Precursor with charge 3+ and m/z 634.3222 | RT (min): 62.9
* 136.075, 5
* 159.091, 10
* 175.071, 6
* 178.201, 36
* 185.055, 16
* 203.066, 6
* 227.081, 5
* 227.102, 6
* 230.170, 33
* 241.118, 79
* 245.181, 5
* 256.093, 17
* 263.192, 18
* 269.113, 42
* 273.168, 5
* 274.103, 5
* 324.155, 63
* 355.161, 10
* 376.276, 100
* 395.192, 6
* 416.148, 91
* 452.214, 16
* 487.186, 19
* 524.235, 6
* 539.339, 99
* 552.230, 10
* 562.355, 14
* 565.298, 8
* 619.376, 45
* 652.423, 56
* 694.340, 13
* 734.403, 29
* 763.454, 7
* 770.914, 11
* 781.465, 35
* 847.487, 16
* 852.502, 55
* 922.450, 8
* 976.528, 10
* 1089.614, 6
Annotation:
ion	m/z
y1	376.276
y2	562.355
y3	619.376
y4	734.403
y5	847.487
y6	976.528
y7	1089.614
y11 2+	770.914
b2	203.066
b3	274.103
y2-NH3 2+	273.168
b2-H2O	185.055
b3-H2O	256.093
a2	175.071
internal PPE	324.155
internal PEQ	355.161
internal PPEQ	452.214
internal PPEQL	565.298
internal PPEQLE	694.340
W immonium	159.091
cleaved tag	230.170
ID: DSASPPEQLELDGWK(+229.16)
Probability correct: 99%
Mods: a TMT 6/10/11-plex tag on K15; Chemical formula: C81[13C]4H130N19[15N]O29; Intensity explained: 43%; Protein: tRNA methyltransferase 10 homolog C (Trmt10c, Q3UFY8); Location: 49-63; Species: Mus musculus

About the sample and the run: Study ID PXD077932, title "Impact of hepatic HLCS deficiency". The sample under study is from Mus musculus. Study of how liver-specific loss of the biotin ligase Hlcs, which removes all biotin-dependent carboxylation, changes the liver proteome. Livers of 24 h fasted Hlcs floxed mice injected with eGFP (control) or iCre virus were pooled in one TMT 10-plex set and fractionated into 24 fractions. The sample: run type: fraction series; material: liver; genotype: Hlcs floxed; time: 24 h fasted; tmt mix: eGFP-injected control and iCre-injected Hlcs liver knockout; fraction: 22. enzyme=trypsin. Data were collected with HCD fragmentation on Orbitrap Fusion Lumos.